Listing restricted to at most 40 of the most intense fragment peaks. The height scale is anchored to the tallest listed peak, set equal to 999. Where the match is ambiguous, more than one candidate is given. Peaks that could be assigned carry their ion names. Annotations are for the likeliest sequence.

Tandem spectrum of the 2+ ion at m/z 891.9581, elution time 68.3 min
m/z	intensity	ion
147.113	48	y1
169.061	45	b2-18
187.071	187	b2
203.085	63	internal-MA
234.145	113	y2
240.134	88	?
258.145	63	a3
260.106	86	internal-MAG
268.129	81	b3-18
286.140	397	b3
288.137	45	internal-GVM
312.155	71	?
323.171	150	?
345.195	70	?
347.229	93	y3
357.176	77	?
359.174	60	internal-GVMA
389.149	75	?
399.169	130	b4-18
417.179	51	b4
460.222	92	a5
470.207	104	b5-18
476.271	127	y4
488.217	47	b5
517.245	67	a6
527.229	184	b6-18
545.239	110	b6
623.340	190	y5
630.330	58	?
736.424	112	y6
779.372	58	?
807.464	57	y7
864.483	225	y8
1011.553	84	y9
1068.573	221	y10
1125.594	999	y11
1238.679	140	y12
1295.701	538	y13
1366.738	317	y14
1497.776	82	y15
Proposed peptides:
#1 EGVMAGIGGFGALFELSK: 99%
Monoisotopic mass: 1781.9022 Da; Mass error: -0.3 ppm; Backbone bonds with an ion: 16 of 17; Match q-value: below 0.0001

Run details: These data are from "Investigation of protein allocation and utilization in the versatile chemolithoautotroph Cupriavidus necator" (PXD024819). Sample source (organism): Cupriavidus necator H16. Conditions of this sample: strain: H16 (DSM 428); genome: GCA_000009285.2; material: whole cells; setting: chemostat steady state; medium: minimal medium, ammonium limitation (fructose carbon source); dilution rate: 0.20 per hour. The enzyme used for digestion was trypsin. MS instrument: Q Exactive HF | fragmentation: HCD.